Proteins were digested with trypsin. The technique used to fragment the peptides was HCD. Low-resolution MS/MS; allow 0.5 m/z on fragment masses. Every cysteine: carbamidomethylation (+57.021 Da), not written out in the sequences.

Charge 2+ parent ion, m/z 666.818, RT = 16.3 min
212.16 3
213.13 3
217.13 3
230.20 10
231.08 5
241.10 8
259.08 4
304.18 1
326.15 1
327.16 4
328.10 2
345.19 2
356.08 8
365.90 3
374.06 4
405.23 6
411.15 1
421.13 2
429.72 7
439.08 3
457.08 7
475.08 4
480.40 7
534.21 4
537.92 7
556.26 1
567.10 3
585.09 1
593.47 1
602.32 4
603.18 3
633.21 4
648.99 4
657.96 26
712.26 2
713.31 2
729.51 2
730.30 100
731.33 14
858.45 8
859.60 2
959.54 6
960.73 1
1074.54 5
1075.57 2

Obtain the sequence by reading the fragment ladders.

Given a precursor m/z of 666.818 and a charge of 2+, the neutral mass equals 1331.621 Da.

y ions, from the C-terminus, starting at water plus a proton (19.018):
y2 304.18: +285.16 = possibly E + R, or V + W (order not shown)
y3 405.23: +101.05 = T
y4 534.21: +128.98 = E
y5 633.21: +99.00 = V
y6 730.30: +97.09 = P
y7 858.45: +128.15 = K/Q
y8 959.54: +101.09 = T
y9 1074.54: +115.00 = D
Remainder from the last y ion to MH+: 258.09 = a mass that would fit E + E

Take a proton (1.007) as the start and read the b series from the N-terminus:
b2 259.08: +258.07 = a mass that would fit E + E
b3 374.06: +114.98 = D
b4 475.08: +101.02 = T
b5 603.18: +128.10 = K/Q

Result: <gap 258.07>DT(K/Q)PVET<gap 285.16>, incomplete where a mass is shown.

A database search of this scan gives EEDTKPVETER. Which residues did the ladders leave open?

EE weighs 258.085, for the gap of 258.07.
ER weighs 285.144, for the gap of 285.16.
Peptide mass: 1331.620 Da (calculated).

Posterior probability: 0.99
Identified fragments: 241.10 b2-H2O, 259.08 b2, 304.18 y2, 356.08 b3-H2O, 365.90 y6++, 374.06 b3, 405.23 y3, 429.72 y7++, 457.08 b4-H2O, 475.08 b4, 480.40 y8++, 534.21 y4, 537.92 y9++, 602.32 y10++, 603.18 b5, 633.21 y5, 657.96 precursor-H2O++, 713.31 y6-NH3, 730.30 y6, 731.33 y6 isotope, 858.45 y7, 859.60 y7 isotope, 959.54 y8, 960.73 y8 isotope, 1074.54 y9, 1075.57 y9 isotope